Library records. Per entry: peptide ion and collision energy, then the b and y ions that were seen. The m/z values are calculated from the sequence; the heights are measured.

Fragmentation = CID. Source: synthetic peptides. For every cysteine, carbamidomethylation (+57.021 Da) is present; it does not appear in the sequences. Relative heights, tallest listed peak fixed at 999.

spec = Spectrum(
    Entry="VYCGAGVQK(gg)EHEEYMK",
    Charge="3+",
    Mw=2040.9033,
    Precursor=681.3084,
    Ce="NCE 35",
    peakList=[
    (263.139,130,"b2"),
    (285.633,10,"y4^2"),
    (418.684,30,"y6^2"),
    (423.170,120,"b3"),
    (441.217,30,"y3"),
    (480.191,20,"b4"),
    (483.205,20,"y7^2"),
    (539.261,20,"b9^2"),
    (551.228,70,"b5"),
    (570.259,30,"y4"),
    (603.782,20,"b10^2"),
    (604.274,30,"y8^2"),
    (608.250,60,"b6"),
    (668.304,120,"y9^2"),
    (672.312,410,"b11^2"),
    (699.302,20,"y5"),
    (707.318,30,"b7"),
    (717.838,50,"y10^2"),
    (736.833,10,"b12^2"),
    (746.348,410,"y11^2"),
    (781.867,70,"y12^2"),
    (801.354,70,"b13^2"),
    (810.378,619,"y13^2"),
    (835.377,60,"b8"),
    (836.361,50,"y6"),
    (882.886,210,"b14^2"),
    (890.393,999,"y14^2"),
    (948.406,50,"b15^2"),
    (965.403,20,"y7"),
    (971.925,150,"y15^2")
]
)

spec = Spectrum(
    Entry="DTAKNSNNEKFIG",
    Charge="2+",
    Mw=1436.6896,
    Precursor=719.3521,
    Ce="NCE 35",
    peakList=[
    (464.287,105,"y4"),
    (530.257,105,"b5"),
    (551.760,53,"b10^2"),
    (575.796,105,"y10^2"),
    (611.315,315,"y11^2"),
    (617.289,210,"b6"),
    (625.294,946,"b11^2"),
    (661.839,473,"y12^2"),
    (681.836,999,"b12^2"),
    (845.375,53,"b8"),
    (908.447,105,"y8"),
    (974.417,210,"b9"),
    (1022.490,210,"y9"),
    (1102.512,263,"b10")
]
)

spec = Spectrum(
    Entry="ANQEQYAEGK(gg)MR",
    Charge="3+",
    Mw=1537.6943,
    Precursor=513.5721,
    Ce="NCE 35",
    peakList=[
    (175.119,80,"y1"),
    (186.087,130,"b2"),
    (274.652,40,"y3^2"),
    (303.163,170,"y4^2"),
    (306.159,210,"y2"),
    (314.146,80,"b3"),
    (367.684,180,"y5^2"),
    (403.203,440,"y6^2"),
    (443.188,100,"b4"),
    (484.735,539,"y7^2"),
    (548.297,270,"y3"),
    (571.247,190,"b5"),
    (605.319,679,"y4"),
    (613.285,480,"y9^2"),
    (617.278,40,"b10^2"),
    (677.314,999,"y10^2"),
    (682.799,90,"b11^2"),
    (734.310,689,"b6"),
    (805.348,170,"b7"),
    (934.390,30,"b8"),
    (968.462,30,"y7"),
    (991.412,10,"b9")
]
)

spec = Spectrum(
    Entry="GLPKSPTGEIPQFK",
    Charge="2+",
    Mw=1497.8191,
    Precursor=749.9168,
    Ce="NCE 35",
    peakList=[
    (294.181,10,"y2"),
    (396.261,10,"b4"),
    (483.293,60,"b5"),
    (519.293,190,"y4"),
    (616.338,10,"y11^2"),
    (632.377,50,"y5"),
    (664.864,999,"y12^2"),
    (818.441,20,"y7"),
    (867.457,30,"b9"),
    (919.488,10,"y8"),
    (980.541,130,"b10"),
    (1016.541,290,"y9"),
    (1103.573,240,"y10"),
    (1205.652,10,"b12"),
    (1231.668,20,"y11"),
    (1328.721,10,"y12"),
    (1352.721,10,"b13")
]
)

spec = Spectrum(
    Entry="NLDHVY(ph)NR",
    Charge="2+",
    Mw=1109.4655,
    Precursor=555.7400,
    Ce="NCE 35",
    peakList=[
    (175.119,40,"y1"),
    (228.134,130,"b2"),
    (240.614,20,"b4^2"),
    (289.162,50,"y2"),
    (290.148,10,"b5^2"),
    (316.134,40,"y4^2"),
    (343.161,180,"b3"),
    (384.663,769,"y5^2"),
    (411.663,40,"b6^2"),
    (442.177,999,"y6^2"),
    (468.684,60,"b7^2"),
    (480.220,210,"b4"),
    (498.719,370,"y7^2"),
    (532.192,859,"y3"),
    (579.289,210,"b5"),
    (631.260,509,"y4"),
    (768.319,539,"y5"),
    (822.318,60,"b6"),
    (883.346,490,"y6"),
    (936.361,100,"b7")
]
)

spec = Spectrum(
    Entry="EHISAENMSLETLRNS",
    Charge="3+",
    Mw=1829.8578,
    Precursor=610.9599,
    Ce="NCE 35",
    peakList=[
    (220.093,110,"y2"),
    (234.116,20,"b4^2"),
    (295.666,30,"y5^2"),
    (334.156,20,"b6^2"),
    (360.188,90,"y6^2"),
    (376.194,300,"y3"),
    (380.193,40,"b3"),
    (391.177,20,"b7^2"),
    (416.730,30,"y7^2"),
    (456.698,30,"b8^2"),
    (460.246,20,"y8^2"),
    (489.278,240,"y4"),
    (500.214,160,"b9^2"),
    (538.262,160,"b5"),
    (556.756,230,"b10^2"),
    (582.788,140,"y10^2"),
    (590.326,400,"y5"),
    (621.277,60,"b11^2"),
    (647.309,40,"y11^2"),
    (667.305,40,"b6"),
    (671.801,180,"b12^2"),
    (719.368,589,"y6"),
    (726.343,20,"y13^2"),
    (728.343,150,"b13^2"),
    (781.348,70,"b7"),
    (782.885,60,"y14^2"),
    (806.393,999,"b14^2"),
    (832.452,110,"y7"),
    (851.415,30,"y15^2"),
    (863.415,250,"b15^2"),
    (912.388,40,"b8"),
    (919.484,70,"y8"),
    (999.420,50,"b9"),
    (1112.504,40,"b10")
]
)

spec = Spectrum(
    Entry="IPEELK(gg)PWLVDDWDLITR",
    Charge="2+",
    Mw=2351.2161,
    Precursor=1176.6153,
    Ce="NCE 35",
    peakList=[
    (389.251,10,"y3"),
    (469.229,90,"b4"),
    (502.335,60,"y4"),
    (582.313,40,"b5"),
    (617.362,10,"y5"),
    (803.441,120,"y6"),
    (824.451,480,"b6"),
    (885.962,50,"y13^2"),
    (918.468,100,"y7"),
    (921.504,20,"b7"),
    (1007.026,20,"y15^2"),
    (1033.495,120,"y8"),
    (1071.547,10,"y16^2"),
    (1107.583,40,"b8"),
    (1120.073,160,"y17^2"),
    (1132.563,90,"y9"),
    (1220.667,50,"b9"),
    (1245.647,70,"y10"),
    (1319.736,50,"b10"),
    (1431.727,30,"y11"),
    (1434.763,40,"b11"),
    (1528.779,999,"y12"),
    (1549.790,40,"b12"),
    (1770.917,60,"y13"),
    (1850.896,20,"b14"),
    (1884.001,10,"y14"),
    (1963.980,10,"b15")
]
)